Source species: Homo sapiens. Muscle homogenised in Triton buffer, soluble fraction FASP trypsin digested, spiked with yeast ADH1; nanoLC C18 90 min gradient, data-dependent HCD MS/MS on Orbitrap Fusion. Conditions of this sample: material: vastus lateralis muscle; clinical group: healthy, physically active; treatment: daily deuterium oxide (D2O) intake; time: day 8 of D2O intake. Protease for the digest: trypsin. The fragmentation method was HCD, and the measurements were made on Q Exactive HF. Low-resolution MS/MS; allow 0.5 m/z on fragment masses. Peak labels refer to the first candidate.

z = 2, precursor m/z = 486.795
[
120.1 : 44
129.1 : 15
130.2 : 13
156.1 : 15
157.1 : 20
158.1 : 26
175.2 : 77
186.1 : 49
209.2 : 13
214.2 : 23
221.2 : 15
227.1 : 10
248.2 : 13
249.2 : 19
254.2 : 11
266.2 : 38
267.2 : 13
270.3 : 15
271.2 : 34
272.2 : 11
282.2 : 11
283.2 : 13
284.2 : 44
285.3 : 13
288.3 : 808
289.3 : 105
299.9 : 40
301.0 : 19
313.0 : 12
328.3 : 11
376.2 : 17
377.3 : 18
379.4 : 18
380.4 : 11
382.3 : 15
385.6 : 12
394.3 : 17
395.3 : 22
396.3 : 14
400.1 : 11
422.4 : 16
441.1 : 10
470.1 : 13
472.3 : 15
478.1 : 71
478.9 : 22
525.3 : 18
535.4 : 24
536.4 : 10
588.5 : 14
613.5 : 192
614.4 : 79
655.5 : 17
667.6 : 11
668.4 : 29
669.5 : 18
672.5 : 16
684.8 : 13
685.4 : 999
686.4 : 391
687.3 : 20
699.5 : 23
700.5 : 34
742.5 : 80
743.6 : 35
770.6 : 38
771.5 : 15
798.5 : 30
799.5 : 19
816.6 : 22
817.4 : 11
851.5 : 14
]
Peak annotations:
175.2,y1
288.3,y2
685.4,b5
798.5,b6
157.1,y1-H2O
158.1,y1-NH3
271.2,y2-NH3
668.4,b5-NH3
770.6,a6
686.4,b5 M+1
799.5,b6 M+1
Possible identities: {"LRVRC(+57.02)LR": "long shot, 25%", "(+42.01)-LNTVSKIR": "long shot, 15%"}
Different peptides fit this precursor.
Measured neutral mass: 971.575 Da